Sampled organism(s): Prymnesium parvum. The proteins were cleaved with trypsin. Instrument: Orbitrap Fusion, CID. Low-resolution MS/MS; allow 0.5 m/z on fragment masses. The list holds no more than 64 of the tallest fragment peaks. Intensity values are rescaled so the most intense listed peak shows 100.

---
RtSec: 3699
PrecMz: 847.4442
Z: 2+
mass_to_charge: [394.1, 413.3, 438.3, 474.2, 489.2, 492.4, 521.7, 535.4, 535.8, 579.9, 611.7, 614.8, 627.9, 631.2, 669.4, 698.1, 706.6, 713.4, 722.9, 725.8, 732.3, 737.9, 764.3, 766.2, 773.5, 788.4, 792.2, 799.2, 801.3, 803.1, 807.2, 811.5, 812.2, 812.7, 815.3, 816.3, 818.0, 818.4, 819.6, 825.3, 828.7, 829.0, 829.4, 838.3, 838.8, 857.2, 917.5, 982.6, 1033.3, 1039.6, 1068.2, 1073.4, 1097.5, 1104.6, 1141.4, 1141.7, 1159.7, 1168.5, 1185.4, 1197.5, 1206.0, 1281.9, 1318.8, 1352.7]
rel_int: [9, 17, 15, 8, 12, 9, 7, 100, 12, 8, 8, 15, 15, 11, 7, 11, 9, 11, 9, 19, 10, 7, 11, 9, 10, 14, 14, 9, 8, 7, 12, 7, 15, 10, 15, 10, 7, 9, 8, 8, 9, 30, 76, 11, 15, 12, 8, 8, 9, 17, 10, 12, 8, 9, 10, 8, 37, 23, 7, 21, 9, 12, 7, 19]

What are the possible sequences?
AQAAALEGSNFVPYKK (prob. 0.99)

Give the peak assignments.
b5 at 413.3, y3 at 438.3, y4 at 535.4, y15-H2O++ at 803.1, y15++ at 812.2, p-H2O++ at 838.8, y8 at 982.6, y9 at 1039.6, b12-H2O at 1141.7, b12 at 1159.7, y10 at 1168.5, y11 at 1281.9, y12 at 1352.7